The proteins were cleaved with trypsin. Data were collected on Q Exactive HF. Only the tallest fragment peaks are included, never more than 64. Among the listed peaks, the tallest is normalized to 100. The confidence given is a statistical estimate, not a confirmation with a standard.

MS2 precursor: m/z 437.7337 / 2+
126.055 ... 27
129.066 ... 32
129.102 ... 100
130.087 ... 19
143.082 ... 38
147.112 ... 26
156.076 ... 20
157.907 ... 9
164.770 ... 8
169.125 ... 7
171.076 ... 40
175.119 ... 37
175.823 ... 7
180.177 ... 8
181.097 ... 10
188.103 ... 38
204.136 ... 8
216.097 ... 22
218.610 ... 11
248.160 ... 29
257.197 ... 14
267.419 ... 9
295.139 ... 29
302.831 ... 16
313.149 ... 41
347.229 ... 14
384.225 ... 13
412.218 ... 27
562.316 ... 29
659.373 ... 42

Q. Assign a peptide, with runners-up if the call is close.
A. NTPSQVTK
Probability: 0.99
Also possible: none in contention

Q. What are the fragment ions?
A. y(1)-H2O = 129.10; y(1)-NH3 = 130.09; y(1) = 147.11; a(2) = 188.10; b(2) = 216.10; y(2) = 248.16; b(3)-H2O = 295.14; b(3) = 313.15; y(3) = 347.23; PSQV internal = 412.22; y(5) = 562.32; y(6) = 659.37

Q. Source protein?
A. SMP-30/Gluconolactonase/LRE-like region domain-containing protein (IFM60648_05538, A0ABQ1ADR5, Aspergillus lentulus), residues 162 to 169 (not unique: other genes encoding it, 2).

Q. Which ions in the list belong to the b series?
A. b2 and b3.

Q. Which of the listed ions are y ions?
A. y1, y2, y3, y5 and y6.